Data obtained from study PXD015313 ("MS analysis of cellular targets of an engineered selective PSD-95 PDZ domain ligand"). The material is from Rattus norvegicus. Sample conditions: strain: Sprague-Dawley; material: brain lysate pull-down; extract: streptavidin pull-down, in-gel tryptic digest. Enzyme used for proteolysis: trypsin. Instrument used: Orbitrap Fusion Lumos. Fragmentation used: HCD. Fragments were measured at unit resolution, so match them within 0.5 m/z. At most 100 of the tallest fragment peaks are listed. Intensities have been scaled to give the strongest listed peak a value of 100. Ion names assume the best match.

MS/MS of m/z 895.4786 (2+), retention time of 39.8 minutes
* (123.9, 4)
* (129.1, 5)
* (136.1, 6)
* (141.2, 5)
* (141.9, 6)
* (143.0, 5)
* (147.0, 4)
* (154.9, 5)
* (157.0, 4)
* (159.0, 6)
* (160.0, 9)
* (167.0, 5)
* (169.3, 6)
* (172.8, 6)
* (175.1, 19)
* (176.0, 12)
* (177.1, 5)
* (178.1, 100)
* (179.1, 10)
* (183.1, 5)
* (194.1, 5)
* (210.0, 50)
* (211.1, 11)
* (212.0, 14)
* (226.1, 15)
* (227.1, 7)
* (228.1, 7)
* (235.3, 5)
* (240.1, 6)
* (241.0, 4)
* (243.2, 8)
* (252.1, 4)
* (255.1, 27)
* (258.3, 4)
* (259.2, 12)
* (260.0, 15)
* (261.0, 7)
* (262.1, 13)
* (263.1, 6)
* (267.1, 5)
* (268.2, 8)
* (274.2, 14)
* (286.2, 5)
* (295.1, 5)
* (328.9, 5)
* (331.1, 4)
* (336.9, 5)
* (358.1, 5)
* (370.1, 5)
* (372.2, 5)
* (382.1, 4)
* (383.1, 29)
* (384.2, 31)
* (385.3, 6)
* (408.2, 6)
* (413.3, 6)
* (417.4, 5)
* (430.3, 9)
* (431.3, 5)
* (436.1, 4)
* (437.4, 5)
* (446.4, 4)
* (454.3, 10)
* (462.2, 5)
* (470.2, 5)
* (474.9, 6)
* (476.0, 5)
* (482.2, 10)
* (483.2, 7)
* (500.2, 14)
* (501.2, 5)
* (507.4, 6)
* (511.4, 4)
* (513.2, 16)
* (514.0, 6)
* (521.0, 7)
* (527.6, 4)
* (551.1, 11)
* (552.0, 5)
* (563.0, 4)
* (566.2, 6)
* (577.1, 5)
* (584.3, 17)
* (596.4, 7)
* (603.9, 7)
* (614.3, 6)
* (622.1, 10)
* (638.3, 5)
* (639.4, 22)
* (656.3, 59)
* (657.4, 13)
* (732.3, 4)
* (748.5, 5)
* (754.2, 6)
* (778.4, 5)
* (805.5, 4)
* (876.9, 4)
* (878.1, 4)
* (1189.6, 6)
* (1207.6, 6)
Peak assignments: y1 +R at 175.1, y3 +VR at 430.3, y5 +PE at 656.3, b2 +[Formyl]-II at 255.1, b3 +E at 384.2, b4 +E at 513.2, b5 +A at 584.3, y3-NH3 at 413.3, y11-NH3 at 1189.6, b5-H2O at 566.2, y5-NH3 or y12^2+ at 639.4, b3 iso1 at 385.3, b4 iso1 at 514.0, y5 iso1 at 657.4
Putative peptide: [Formyl]-IIEEAPAPGIDPEVRR - good, 90%
Matched intensity: 25%
Cleavages seen: 7 of 15
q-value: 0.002
Source protein: Methylcrotonoyl-CoA carboxylase subunit alpha, mitochondrial (Mccc1, Q5I0C3)
Position in protein: 281-296
Species: Rattus norvegicus
Observed mass: 1788.943 Da
Order not shown by the fragments: I1-I2, P6-D11, P12-E13, V14-R15